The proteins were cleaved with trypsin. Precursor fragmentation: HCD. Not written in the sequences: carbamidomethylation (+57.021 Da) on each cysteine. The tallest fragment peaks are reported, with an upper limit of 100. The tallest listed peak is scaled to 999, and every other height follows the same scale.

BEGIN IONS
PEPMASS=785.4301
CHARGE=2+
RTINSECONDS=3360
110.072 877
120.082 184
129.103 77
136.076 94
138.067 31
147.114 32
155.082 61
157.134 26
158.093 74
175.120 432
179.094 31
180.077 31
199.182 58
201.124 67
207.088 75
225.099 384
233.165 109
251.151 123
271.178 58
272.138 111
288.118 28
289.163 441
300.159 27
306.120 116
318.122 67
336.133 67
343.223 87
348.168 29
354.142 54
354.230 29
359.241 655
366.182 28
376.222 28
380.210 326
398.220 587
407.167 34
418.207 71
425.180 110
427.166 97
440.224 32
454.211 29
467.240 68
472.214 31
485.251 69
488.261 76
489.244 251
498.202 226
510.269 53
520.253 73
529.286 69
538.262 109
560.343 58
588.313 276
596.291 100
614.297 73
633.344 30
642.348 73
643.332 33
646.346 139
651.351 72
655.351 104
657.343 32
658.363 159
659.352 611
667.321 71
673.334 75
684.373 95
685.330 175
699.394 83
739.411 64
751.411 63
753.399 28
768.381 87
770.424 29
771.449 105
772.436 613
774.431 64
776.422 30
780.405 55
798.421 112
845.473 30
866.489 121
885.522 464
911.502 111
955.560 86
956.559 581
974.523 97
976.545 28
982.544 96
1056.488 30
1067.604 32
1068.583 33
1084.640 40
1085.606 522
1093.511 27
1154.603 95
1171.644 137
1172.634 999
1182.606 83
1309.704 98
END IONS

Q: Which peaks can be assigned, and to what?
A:
175.12	y1+
289.16	y2+
418.21	y3+
489.24	y4+
588.31	y5+
659.35	y6+
772.44	y7+
885.52	y8+
956.56	y9+
1085.61	y10+
1172.63	y11+
1309.70	y12+
655.35	y12++
398.22	b3+
485.25	b4+
614.30	b5+
685.33	b6+
798.42	b7+
911.50	b8+
982.54	b9+
158.09	y1-NH3+
272.14	y2-NH3+
472.21	y4-NH3+
1068.58	y10-NH3+
646.35	y12-H2O++
380.21	b3-H2O+
467.24	b4-H2O+
596.29	b5-H2O+
667.32	b6-H2O+
780.41	b7-H2O+
233.17	a2+
657.34	a6+
770.42	a7+
776.42	precursor-H2O++
207.09	internal HS-H2O
225.10	internal HS
251.15	internal LH
288.12	internal SEA
300.16	internal VAQ(+0.98)
336.13	internal HSE-H2O
354.14	internal HSE
425.18	internal HSEA
110.07	Imm-H
120.08	Imm-F

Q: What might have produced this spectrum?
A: {"FLHSEALLAVAQ(+0.98)NR": 0.90}

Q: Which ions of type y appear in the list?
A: y1, y2, y3, y4, y5, y6, y7, y8, y9, y10, y11 and y12.

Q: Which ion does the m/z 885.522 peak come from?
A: At m/z 885.522 the ion is y8+, which denotes the last 8 residues (LLAVAQNR), charge 1+.

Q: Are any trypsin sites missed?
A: No.

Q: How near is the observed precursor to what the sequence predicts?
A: The calculated m/z equals 785.4228; accordingly, the error equals +9.3 ppm.